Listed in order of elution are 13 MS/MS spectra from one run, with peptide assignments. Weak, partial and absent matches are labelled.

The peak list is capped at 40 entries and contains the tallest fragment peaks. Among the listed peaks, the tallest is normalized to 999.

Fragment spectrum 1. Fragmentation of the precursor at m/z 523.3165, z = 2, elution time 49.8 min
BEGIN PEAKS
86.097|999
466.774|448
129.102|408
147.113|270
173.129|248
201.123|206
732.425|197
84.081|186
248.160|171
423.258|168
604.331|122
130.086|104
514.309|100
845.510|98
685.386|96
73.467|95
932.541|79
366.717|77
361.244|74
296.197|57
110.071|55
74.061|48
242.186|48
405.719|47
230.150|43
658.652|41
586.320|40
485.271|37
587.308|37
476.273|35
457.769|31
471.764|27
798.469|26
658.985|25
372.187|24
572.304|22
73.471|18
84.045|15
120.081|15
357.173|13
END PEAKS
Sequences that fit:
* ISIKQN[Deamidated]ITK: confident
Explained intensity: 93%
Protein: Vitellogenin (NEMVEDRAFT_v1g205229, A7S177)
Residues: 892-900
Residues the ladder does not order: none
Fragment assignments:
147.11  y1
248.16  y2
361.24  y3
476.27  y4
604.33  y5
732.43  y6
366.72  y6^2+
845.51  y7
423.26  y7^2+
932.54  y8
466.77  y8^2+
201.12  b2
685.39  b6
798.47  b7
129.10  y1-18
130.09  y1-17
230.15  y2-18
586.32  y5-18
587.31  y5-17
457.77  y8-18^2+
296.20  b3-18
173.13  a2
514.31  prec-18^2+
242.19  internal IK
372.19  internal KQN[Deamidated]
485.27  internal IKQN[Deamidated]
74.06  immonium T
84.05  immonium Q-17
84.08  immonium K-17
86.10  immonium L/I

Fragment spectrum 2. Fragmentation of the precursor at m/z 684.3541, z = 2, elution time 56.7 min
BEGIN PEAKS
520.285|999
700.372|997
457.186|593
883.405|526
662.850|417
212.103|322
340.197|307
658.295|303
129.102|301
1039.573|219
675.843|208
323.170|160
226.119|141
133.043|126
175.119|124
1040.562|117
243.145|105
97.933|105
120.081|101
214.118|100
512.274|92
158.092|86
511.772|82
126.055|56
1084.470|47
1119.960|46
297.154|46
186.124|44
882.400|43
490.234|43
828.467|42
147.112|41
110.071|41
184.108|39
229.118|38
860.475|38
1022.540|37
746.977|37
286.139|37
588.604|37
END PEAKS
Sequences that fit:
* [Carbamyl]-GLDPNKPLGSNGR: leaning
Fragment assignments:
175.12  y1
490.23  y5
700.37  y7
828.47  y8
520.29  y10^2+
214.12  b2
511.77  b10^2+
158.09  y1-17
186.12  a2
675.84  prec-17^2+
184.11  internal PN-28
212.10  internal PN
229.12  internal LD
243.15  internal NK
340.20  internal PNK
512.27  b10^2+ isotope

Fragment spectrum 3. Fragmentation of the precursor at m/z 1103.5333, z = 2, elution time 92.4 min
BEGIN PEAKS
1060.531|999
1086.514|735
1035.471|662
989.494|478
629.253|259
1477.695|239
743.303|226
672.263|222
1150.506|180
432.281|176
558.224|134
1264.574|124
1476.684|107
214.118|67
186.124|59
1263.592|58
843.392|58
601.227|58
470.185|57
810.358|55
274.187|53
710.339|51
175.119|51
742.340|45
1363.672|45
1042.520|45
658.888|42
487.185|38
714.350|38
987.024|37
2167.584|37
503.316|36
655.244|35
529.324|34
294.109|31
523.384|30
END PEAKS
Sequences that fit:
* NVDGQTINVIDPQYEDEVR picked at isotope +2: leaning
* NVDGQTIN[Deamidated]VIDPQYEDEVR picked at isotope +1: doubtful
Protein: Transient receptor potential cation channel subfamily M member-like 2 (TRPM2, A7T1N0)
Residues: 345-363
Fragment assignments (top candidate):
175.12  y1
274.19  y2
810.36  y6
1035.47  y8
1150.51  y9
1263.59  y10
1476.68  y12
214.12  b2
710.34  b7-18
186.12  a2
1477.70  y12 isotope

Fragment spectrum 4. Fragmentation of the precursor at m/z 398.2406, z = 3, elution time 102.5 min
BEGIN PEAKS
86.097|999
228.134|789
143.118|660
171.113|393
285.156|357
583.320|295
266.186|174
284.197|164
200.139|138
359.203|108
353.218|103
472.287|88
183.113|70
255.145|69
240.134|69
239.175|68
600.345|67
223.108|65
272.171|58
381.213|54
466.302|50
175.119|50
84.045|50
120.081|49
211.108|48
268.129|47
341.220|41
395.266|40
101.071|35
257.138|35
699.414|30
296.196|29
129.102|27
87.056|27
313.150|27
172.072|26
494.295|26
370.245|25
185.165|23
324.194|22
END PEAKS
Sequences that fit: no reliable match

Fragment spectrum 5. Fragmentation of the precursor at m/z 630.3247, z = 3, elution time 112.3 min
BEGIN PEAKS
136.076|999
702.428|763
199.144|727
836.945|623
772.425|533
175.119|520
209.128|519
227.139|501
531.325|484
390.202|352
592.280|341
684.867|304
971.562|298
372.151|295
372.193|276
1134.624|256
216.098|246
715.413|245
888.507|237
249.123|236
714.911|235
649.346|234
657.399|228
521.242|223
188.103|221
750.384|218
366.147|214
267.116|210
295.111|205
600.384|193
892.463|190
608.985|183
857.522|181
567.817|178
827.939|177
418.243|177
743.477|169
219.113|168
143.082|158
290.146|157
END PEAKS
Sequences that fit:
* [Delta:H(2)C(2)]-LSYMAYYNNLVLKDR: fairly confident
Explained intensity: 61%
Protein: Vitellogenin (NEMVEDRAFT_v1g205229, A7S177)
Residues: 677-691
Residues the ladder does not order: L1-S2, L10-V11
Fragment assignments:
175.12  y1
290.15  y2
418.24  y3
531.33  y4
743.48  y6
857.52  y7
971.56  y8
1134.62  y9
567.82  y9^2+
649.35  y10^2+
684.87  y11^2+
750.38  y12^2+
227.14  b2
390.20  b3
521.24  b4
592.28  b5
209.13  b2-18
372.19  b3-18
199.14  a2
267.12  internal YM-28
295.11  internal YM
366.15  internal YMA
136.08  immonium Y

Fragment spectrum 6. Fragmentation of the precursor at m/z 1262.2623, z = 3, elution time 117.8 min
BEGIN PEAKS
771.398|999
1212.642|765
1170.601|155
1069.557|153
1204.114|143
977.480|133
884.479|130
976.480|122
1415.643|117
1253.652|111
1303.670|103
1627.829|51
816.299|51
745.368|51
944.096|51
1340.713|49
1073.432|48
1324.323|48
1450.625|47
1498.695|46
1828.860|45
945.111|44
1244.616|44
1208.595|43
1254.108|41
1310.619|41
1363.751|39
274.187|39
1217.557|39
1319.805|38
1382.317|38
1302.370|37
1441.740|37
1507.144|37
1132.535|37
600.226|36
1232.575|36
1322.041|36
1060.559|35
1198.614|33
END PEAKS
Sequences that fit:
* PSADNDTDEKPSWADLVDEAGETGLTGQIPPSSEVR picked at isotope +1: fairly confident
Explained intensity: 43%
Protein: Eukaryotic translation initiation factor 3 subunit G (v1g171563, A7SKE9)
Residues: 2-37
Residues the ladder does not order: P1-D6, T7-D8, E9-K10, P11-A20, G21-E22, G24-L25, G27-Q28, P30-E34, V35-R36
Fragment assignments:
274.19  y2
771.40  y7
884.48  y8
1069.56  y10
1170.60  y11
1340.71  y13
1441.74  y14
1627.83  y16
600.23  b6
816.30  b8
1073.43  b10
1450.63  b28^2+

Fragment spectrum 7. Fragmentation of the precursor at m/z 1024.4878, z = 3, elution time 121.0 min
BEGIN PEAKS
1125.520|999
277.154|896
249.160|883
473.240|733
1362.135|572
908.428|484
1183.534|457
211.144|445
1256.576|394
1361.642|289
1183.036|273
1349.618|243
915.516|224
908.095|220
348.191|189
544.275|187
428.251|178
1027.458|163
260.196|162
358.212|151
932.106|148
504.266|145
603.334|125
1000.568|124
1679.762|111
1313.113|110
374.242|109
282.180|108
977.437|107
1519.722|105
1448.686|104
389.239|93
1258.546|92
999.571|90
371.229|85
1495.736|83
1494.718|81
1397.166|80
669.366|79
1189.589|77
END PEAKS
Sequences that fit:
* YLAPLFDPVTSWC[Carbamidomethyl]AVC[Carbamidomethyl]C[Carbamidomethyl]NPSKVDEIK picked at isotope +2: confident
Explained intensity: 87%
Protein: Peptidase M16 C-terminal domain-containing protein (NEMVEDRAFT_v1g246739, A7SQB7)
Residues: 996-1021
Residues the ladder does not order: Y1-L2, P8-V9, T10-W12, C17-N18, P19-K21, I25-K26
Fragment assignments:
260.20  y2
389.24  y3
504.27  y4
603.33  y5
915.52  y8
1189.59  y10
1349.62  y11
1448.69  y12
1519.72  y13
1679.76  y14
1027.46  y17^2+
1125.52  y19^2+
1183.04  y20^2+
1256.58  y21^2+
1313.11  y22^2+
1361.64  y23^2+
908.10  y23^3+
1397.17  y24^2+
277.15  b2
348.19  b3
371.23  y3-18
249.16  a2
211.14  internal PL
282.18  internal LAP
358.21  internal PLF
473.24  internal PLFD
908.43  y23^3+ isotope
1183.53  y20^2+ isotope
1362.14  y23^2+ isotope

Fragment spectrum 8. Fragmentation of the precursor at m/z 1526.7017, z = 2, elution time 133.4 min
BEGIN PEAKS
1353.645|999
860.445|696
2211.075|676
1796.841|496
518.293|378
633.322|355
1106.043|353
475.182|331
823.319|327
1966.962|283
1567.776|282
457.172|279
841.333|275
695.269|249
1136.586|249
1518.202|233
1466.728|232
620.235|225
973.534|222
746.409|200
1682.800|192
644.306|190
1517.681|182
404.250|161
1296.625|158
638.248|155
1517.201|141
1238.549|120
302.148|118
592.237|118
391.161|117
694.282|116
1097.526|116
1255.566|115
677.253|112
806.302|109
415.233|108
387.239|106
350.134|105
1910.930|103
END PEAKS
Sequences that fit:
* QFDTYGEPFGINDTIGC[Carbamidomethyl]YINLDNGTVK picked at isotope +1: confident
Explained intensity: 87%
Protein: ATP-dependent RNA helicase (NEMVEDRAFT_v1g199320, A7RMK9)
Residues: 191-217
Residues the ladder does not order: Q1-D3, T4-E7, P8-F9, G10-I11, G24-K27
Fragment assignments:
404.25  y4
518.29  y5
633.32  y6
746.41  y7
860.45  y8
973.53  y9
1136.59  y10
1296.63  y11
1353.65  y12
1466.73  y13
1567.78  y14
1682.80  y15
1796.84  y16
1966.96  y18
2211.08  y20
1106.04  y20^2+
391.16  b3
841.33  b7
1255.57  b11
1097.53  y20-17^2+
475.18  b4-17
638.25  b5-17
694.28  b6-18
695.27  b6-17
823.32  b7-18
1238.55  b11-17
1517.20  prec-18^2+
1517.68  prec-17^2+
302.15  internal PFG
350.13  internal YGE
415.23  internal PFGI
644.31  internal PFGIND

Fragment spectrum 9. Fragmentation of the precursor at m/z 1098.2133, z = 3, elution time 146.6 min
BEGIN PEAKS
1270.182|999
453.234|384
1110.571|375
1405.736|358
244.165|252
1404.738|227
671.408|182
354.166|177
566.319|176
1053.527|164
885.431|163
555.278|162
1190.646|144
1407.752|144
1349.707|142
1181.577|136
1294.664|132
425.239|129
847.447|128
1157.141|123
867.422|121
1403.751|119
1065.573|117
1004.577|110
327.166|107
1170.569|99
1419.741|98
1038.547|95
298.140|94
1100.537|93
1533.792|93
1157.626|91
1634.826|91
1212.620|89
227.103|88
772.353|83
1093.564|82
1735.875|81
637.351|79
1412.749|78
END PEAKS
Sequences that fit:
* GEKADEAAISEGLNEQEILIQSVYETMVPK picked at isotope +1: leaning
* GEKADEAAISEGLN[Deamidated]EQEILIQSVYETMVPK: doubtful
Protein: Dynein heavy chain, cytoplasmic (NEMVEDRAFT_v1g241316, A7RXA1)
Residues: 2121-2150
Fragment assignments (top candidate):
244.17  y2
867.42  y7
1053.53  y9
1181.58  y10
1294.66  y11
1407.75  y12
772.35  b8
885.43  b9
298.14  b3-17

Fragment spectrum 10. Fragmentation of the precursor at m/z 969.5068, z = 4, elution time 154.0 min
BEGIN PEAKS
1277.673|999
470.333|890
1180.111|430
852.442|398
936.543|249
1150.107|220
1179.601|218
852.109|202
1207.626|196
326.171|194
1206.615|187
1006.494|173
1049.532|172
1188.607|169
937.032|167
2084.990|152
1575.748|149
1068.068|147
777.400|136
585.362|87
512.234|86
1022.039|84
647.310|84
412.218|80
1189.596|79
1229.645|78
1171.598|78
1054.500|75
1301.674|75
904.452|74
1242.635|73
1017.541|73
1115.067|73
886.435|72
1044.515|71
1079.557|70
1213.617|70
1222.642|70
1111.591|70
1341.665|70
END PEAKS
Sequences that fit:
* TVAGTPTFFINGIPVEADSSWTVQQWKDVIDPLLK picked at isotope +2: tentative
Fragment assignments:
470.33  y4
585.36  y5
1022.04  y17^2+
1079.56  y18^2+
1115.07  y19^2+
1179.60  y20^2+
1277.67  y22^2+
852.11  y22^3+
1206.62  b12
412.22  b5-18
904.45  b9-18
1017.54  b10-18
1188.61  b12-18
1189.60  b12-17
1301.67  b13-18
326.17  internal PVE
512.23  internal PVEAD
852.44  y22^3+ isotope
1180.11  y20^2+ isotope
1207.63  b12 isotope

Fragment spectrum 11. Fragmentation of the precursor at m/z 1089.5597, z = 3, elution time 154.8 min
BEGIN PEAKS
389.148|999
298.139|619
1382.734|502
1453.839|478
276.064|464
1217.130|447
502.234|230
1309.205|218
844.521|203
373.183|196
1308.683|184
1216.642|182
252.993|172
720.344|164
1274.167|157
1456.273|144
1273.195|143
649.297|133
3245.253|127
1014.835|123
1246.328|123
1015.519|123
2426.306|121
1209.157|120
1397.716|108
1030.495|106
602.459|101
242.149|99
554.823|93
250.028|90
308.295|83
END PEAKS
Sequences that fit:
* DC[Carbamidomethyl]LLFAIDC[Carbamidomethyl]SPLMFKPVN[Deamidated]GEIPFQLVIK picked at isotope +1: tentative
* DC[Carbamidomethyl]LLFAIDC[Carbamidomethyl]SPLMFKPVNGEIPFQLVIK picked at isotope +2: doubtful
Protein: DNA helicase (NEMVEDRAFT_v1g238226, A7RH48)
Residues: 35-62
Fragment assignments (top candidate):
844.52  y7
1217.13  y21^2+
1309.21  y23^2+
1382.73  y24^2+
276.06  b2
389.15  b3
502.23  b4
649.30  b5
720.34  b6
242.15  internal QL

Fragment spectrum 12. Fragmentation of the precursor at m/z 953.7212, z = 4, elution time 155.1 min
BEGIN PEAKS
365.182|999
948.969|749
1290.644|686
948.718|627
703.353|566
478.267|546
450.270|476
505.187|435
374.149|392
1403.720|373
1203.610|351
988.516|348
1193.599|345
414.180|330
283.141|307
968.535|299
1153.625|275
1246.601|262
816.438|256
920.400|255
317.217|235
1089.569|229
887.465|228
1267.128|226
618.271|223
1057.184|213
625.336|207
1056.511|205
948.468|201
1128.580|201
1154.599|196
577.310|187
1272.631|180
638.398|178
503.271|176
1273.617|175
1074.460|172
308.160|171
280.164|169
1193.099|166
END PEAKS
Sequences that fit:
* QPVGLFYDLDEFEANVDRVTEAFGQGC[Carbamidomethyl]LHAIAVK picked at isotope +3: tentative
* Q[Deamidated]PVGLFYDLDEFEANVDRVTEAFGQGC[Carbamidomethyl]LHAIAVK picked at isotope +2: doubtful
Fragment assignments (top candidate):
317.22  y3
638.40  y6
968.54  y9
1153.63  y11
577.31  y11^2+
1128.58  y21^2+
1193.10  y22^2+
1056.51  y28^3+
308.16  b3-17
365.18  b4-17
478.27  b5-17
625.34  b6-17
948.47  prec-18^4+
948.72  prec-17^4+
948.97  prec-17^4+ isotope
1193.60  y22^2+ isotope

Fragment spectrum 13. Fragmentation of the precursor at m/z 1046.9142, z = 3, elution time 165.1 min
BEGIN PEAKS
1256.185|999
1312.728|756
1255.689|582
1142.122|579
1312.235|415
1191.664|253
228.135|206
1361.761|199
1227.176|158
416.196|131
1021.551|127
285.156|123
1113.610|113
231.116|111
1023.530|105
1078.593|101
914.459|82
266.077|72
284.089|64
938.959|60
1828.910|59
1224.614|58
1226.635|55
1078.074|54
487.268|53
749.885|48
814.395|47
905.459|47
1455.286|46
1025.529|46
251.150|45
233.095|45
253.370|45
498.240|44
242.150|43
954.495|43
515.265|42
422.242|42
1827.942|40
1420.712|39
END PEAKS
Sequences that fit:
* MVGQVLGAVGALPEIYTELEISYFLLRR picked at isotope +1: fairly confident
Explained intensity: 80%
Protein: protein-synthesizing GTPase (NEMVEDRAFT_v1g187927, A7SBR9)
Residues: 350-377
Residues the ladder does not order: M1-V2, G3-Q4, A11-L12, P13-R28
Fragment assignments:
1021.55  y16^2+
1113.61  y18^2+
1142.12  y19^2+
1191.66  y20^2+
1227.18  y21^2+
1255.69  y22^2+
1312.24  y23^2+
1361.76  y24^2+
231.12  b2
416.20  b4
515.27  b5
498.24  b5-17
487.27  a5
228.14  internal QV
242.15  internal LGA
285.16  internal VGQ
1256.19  y22^2+ isotope
1312.73  y23^2+ isotope

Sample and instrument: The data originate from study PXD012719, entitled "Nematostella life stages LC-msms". The sample is from Nematostella vectensis. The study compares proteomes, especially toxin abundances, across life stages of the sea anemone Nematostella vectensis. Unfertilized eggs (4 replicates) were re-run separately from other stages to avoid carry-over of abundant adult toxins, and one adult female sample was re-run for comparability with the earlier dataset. For digestion, trypsin was used. Mass spectrometer Q Exactive, fragmentation HCD.